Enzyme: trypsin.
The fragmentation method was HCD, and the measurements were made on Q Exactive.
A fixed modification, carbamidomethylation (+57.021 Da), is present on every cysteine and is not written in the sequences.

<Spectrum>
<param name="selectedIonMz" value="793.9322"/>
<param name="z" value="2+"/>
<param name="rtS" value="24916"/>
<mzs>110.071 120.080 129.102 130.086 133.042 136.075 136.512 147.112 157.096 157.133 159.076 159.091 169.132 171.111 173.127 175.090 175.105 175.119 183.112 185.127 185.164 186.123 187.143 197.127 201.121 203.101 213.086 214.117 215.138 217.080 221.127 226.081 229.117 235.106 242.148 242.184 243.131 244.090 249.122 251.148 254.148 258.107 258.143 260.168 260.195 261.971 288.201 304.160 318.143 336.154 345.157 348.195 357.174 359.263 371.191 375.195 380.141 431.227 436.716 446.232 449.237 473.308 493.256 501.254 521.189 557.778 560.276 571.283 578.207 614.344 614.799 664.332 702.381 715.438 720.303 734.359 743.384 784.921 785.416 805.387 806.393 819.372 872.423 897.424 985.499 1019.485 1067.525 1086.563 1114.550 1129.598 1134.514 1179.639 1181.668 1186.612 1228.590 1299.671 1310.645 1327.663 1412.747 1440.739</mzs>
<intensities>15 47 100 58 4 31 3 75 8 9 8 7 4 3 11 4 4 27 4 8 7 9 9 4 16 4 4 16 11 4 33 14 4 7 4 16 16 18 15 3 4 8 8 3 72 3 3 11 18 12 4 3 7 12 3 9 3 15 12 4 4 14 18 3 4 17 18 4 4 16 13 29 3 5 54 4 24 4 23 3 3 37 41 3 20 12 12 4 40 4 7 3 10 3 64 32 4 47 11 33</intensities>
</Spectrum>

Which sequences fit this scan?
  RVNMIEELENVLK (confident)

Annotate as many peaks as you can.
ion	m/z
y1-18	129.102
y1-17	130.086
y1	147.112
int. VN-28	186.123
int. VN	214.117
int. IE-28	215.138
int. EN-18	226.081
y2-18	242.184
int. IE	243.131
int. EN	244.090
y2	260.195
int. VNM	345.157
int. LEN	357.174
y3	359.263
b7^2	436.716
y4	473.308
b8^2	493.256
b4	501.254
b9^2	557.778
b5	614.344
b10^2	614.799
b11^2	664.332
b6	743.384
precursor-18^2	784.921
precursor-17^2	785.416
b7	872.423
b8	985.499
b9	1114.550
b10	1228.590
a11	1299.671
b11	1327.663
y12-18	1412.747
b12	1440.739
Apparently also in the isolation window: TFSLISAYTDFDSLVCNAAER (3+), giving y1 175.119, b2 249.122, y2 304.160, b3 336.154, y3 375.195, y4 446.232, b4 449.237, y5 560.276, y6 720.303, y7 819.372, y9 1019.485, y10 1134.514